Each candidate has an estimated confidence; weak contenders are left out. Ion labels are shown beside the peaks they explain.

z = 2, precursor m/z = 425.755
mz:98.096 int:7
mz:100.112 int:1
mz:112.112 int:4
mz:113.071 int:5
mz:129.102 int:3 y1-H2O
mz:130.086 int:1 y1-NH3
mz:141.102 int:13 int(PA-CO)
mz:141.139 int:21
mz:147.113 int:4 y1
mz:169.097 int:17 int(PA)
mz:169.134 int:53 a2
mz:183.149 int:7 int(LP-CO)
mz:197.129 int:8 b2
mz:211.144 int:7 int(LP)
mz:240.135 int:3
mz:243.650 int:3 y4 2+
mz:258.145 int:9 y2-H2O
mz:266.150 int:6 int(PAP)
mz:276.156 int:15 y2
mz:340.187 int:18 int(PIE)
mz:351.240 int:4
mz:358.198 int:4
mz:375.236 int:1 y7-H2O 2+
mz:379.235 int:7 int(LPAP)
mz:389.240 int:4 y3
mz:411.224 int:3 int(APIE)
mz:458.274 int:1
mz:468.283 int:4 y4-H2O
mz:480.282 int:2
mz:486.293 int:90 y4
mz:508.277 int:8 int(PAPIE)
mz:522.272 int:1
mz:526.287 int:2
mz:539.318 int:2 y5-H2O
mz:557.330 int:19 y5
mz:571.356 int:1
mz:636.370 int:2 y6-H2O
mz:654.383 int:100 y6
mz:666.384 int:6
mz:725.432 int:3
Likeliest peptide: [Delta:H(2)C(2)]-GLPAPIEK
Certainty: probable
Measured neutral mass: 849.495 Da
Order not fixed by the main ion series: G1-L2

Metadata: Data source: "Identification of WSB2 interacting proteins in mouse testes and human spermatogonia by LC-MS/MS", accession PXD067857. Organisms in this study: Homo sapiens and Mus musculus. Conditions of this sample: material: spermatogonia cell line lysate; treatment: control IgG pull-down. Protein digestion was performed with trypsin. Source instrument: Orbitrap Fusion Lumos. Multiply charged fragments may be listed at their singly charged m/z, since the data were charge-deconvoluted.